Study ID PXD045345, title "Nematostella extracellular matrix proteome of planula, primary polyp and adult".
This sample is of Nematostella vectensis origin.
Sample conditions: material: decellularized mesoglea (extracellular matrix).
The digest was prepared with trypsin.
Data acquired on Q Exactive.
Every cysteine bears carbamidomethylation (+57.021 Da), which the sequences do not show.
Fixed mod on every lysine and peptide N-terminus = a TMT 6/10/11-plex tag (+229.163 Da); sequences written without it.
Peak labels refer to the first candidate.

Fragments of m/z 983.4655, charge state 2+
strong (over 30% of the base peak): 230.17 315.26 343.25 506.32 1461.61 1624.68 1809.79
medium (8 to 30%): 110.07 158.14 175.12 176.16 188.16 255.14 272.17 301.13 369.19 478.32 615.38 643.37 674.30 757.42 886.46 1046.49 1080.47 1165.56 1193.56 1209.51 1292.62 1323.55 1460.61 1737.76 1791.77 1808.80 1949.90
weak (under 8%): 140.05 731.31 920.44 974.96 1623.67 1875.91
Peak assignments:
y(1): 175.12
y(2): 272.17
y(5): 674.30
y(7): 920.44
y(8): 1080.47
y(9): 1209.51
y(10): 1323.55
y(11): 1460.61
y(12): 1623.67
b(1): 343.25
b(2): 506.32
b(3): 643.37
b(4): 757.42
b(5): 886.46
b(6): 1046.49
b(7): 1193.56
b(8): 1292.62
y(2)-NH3: 255.14
y(3)-NH3: 369.19
a(1): 315.26
a(2): 478.32
a(3): 615.38
a(7): 1165.56
internal-YH: 301.13
immonium H: 110.07
cleaved tag: 230.17
Top candidate: LYHNECFVCQNPR
Certainty: 99%
Mods: only the fixed ones | Formula: C82[13C]4H129N24[15N]O24S2 | Calculated mass: 1964.9188 Da | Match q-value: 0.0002 | Taxon: Nematostella vectensis | Neutral mass: 1964.916 Da